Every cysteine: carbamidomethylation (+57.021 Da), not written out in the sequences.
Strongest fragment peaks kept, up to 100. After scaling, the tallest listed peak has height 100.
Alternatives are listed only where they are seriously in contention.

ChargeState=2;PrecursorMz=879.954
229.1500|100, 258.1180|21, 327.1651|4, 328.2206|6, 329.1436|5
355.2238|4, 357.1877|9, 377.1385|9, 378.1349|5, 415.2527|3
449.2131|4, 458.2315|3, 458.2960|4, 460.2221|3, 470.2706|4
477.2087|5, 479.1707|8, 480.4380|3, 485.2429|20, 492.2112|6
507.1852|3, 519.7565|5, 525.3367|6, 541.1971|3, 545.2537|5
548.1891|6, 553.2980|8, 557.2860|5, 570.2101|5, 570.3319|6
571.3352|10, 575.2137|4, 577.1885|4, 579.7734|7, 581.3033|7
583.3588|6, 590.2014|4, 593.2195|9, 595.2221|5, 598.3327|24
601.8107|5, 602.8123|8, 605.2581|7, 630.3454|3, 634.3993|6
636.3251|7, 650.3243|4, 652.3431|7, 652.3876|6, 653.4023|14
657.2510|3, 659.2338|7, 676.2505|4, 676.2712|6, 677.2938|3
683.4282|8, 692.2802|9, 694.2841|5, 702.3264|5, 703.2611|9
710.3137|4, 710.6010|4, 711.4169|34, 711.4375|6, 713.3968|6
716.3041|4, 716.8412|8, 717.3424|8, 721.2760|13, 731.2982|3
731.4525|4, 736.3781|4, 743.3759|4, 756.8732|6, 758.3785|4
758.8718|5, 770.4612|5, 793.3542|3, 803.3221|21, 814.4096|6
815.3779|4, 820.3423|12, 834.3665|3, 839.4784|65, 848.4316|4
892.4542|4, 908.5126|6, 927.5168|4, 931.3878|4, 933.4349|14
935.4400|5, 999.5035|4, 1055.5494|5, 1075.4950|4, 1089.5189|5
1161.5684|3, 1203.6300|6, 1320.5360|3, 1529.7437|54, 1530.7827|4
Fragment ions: {"229.1500": "y2 +PL", "328.2206": "y3 +V", "557.2860": "y5 +DN", "1161.5684": "y10", "258.1180": "b2 +WA", "357.1877": "b3 +V", "485.2429": "b4 +Q", "598.3327": "b5 +L", "711.4169": "b6 +L", "839.4784": "b7 +Q", "1055.5494": "b9 +SE", "1530.7827": "b13", "815.3779": "y7-H2O", "581.3033": "b5-NH3", "908.5126": "b8-H2O", "329.1436": "internal DNV"}
Interpretation: WAVQLLQSEFDNVPL, 99%
Theoretical neutral mass: 1757.8988 Da; Matched intensity: 37%; Bond coverage: 10 of 14; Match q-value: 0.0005; Neutral mass: 1757.893 Da; Specificity: one end was not made by the enzyme

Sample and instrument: Enzyme: trypsin.